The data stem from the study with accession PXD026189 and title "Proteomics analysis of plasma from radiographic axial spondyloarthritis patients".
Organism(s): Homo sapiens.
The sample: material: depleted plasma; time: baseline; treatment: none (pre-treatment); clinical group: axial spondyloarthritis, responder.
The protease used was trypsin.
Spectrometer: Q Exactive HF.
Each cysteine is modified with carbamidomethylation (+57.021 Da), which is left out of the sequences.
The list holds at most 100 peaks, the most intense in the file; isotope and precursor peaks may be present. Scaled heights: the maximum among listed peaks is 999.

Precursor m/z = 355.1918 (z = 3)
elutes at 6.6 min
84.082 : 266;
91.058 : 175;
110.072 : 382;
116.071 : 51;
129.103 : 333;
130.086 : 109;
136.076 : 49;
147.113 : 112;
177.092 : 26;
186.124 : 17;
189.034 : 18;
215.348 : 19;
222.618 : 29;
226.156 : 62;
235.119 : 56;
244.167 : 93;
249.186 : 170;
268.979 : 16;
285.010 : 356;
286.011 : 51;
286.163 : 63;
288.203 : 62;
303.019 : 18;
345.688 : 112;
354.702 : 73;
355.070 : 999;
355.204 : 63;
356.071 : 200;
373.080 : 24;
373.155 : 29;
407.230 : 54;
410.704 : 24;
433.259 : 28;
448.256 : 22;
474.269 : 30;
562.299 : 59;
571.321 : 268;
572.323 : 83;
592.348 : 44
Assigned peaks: 147.113: y1+ +K, 244.167: y2+ +P, 448.256: y4+ +GF, 129.103: b2++ +KK, 410.704: b7++, 130.086: y1-NH3+, 226.156: y2-H2O+, 84.082: immonium K-NH3
ID: KKM(ox)DPGFPK (probable)
Modifications: oxidation on M3
Calculated monoisotopic mass: 1062.5532 Da
Error: +0.3 ppm
Matched intensity: 22%
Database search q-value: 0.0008
Protein match: 72 kDa type IV collagenase (MMP2, P08253)
Location: 596-604
Organism: Homo sapiens
Neutral mass: 1062.554 Da
Order taken from the database: M3-P5, G6-F7